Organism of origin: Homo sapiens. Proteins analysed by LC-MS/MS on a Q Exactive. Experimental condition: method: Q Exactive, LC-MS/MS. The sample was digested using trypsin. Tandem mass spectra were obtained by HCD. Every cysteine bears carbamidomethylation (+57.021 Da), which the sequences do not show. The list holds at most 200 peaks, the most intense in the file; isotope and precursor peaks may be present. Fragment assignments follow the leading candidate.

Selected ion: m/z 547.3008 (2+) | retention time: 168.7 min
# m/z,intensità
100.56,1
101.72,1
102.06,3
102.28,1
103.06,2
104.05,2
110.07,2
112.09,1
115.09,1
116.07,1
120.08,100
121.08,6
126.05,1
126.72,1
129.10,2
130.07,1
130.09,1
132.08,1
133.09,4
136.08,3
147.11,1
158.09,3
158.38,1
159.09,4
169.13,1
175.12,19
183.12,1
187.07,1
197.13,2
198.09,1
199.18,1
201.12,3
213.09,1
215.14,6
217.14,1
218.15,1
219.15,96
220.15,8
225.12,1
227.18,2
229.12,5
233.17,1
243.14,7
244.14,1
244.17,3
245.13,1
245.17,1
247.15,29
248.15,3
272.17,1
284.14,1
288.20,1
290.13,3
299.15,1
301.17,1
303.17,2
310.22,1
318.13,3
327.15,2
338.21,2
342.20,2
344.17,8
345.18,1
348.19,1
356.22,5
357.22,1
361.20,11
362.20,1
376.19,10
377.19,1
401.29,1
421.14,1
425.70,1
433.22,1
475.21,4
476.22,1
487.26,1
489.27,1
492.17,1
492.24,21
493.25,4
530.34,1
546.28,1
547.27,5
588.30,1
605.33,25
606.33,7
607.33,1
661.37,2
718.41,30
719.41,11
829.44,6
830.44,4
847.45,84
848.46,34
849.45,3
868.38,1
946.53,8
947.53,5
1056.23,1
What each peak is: 102.06: immonium E | 104.05: immonium M | 112.09: immonium R-NH3 | 120.08: immonium F | 121.08: immonium F isotope | 158.09: y1-NH3+ | 159.09: immonium W | 175.12: y1+ | 199.18: internal LL-CO | 201.12: internal VE-CO | 215.14: internal EL-CO | 217.14: internal LM-CO | 219.15: a2+ | 220.15: a2+ isotope | 225.12: internal EL-H2O | 227.18: internal LL | 229.12: internal VE | 243.14: internal EL | 245.13: internal LM | 247.15: b2+ | 248.15: b2+ isotope | 290.13: internal MW-CO | 303.17: y4++ | 318.13: internal MW | 338.21: internal ELL-H2O | 342.20: internal VEL | 344.17: y2-NH3+ | 345.18: y2-NH3+ isotope | 348.19: a3+ | 356.22: internal ELL | 357.22: internal ELL isotope | 361.20: y2+ | 362.20: y2+ isotope | 376.19: b3+ | 377.19: b3+ isotope | 475.21: y3-NH3+ | 476.22: y3-NH3+ isotope | 487.26: internal ELLM | 489.27: b4+ | 492.24: y3+ | 493.25: y3+ isotope | 588.30: y4-NH3+ | 605.33: y4+ | 606.33: y4+ isotope | 607.33: y4+ 2nd isotope | 718.41: y5+ | 719.41: y5+ isotope | 829.44: y6-H2O+ | 830.44: y6-H2O+ isotope | 847.45: y6+ | 848.46: y6+ isotope | 849.45: y6+ 2nd isotope | 946.53: y7+ | 947.53: y7+ isotope
Candidate: FVELLMWR, 0.99
Monoisotopic mass: 1092.5790 Da; Precursor error: +7.3 ppm; Explained intensity: 92%; Protein: Aldo-keto reductase family 1 member D1 (AKR1D1, P51857); Position in protein: 308-315; Organism: Homo sapiens; Measured neutral mass: 1092.587 Da